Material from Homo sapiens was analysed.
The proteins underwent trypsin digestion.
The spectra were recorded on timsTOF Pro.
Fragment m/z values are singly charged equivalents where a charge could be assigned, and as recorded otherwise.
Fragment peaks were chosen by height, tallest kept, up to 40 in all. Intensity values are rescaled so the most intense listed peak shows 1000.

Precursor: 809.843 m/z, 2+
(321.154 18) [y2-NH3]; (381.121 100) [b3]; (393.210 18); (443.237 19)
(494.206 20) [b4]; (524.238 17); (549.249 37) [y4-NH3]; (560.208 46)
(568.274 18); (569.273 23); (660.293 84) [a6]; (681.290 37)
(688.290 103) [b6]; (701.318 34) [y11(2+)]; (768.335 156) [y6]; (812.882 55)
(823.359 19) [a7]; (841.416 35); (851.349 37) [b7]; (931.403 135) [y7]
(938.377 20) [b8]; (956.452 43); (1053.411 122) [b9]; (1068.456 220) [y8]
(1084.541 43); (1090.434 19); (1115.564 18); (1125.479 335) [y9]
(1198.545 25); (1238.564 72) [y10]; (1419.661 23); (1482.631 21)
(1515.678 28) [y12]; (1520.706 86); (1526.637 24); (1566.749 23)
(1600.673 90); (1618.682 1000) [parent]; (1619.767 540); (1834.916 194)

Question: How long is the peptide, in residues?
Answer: Peptide length = 13 residues.

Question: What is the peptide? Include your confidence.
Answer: CNYLGHYSDPMYR [99%]

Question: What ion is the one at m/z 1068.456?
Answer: m/z 1068.456, ion y8, the last 8 residues (HYSDPMYR), charge 1+.

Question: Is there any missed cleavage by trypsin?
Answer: Zero.

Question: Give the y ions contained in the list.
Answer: y6, y7, y8, y9, y10, y11 and y12.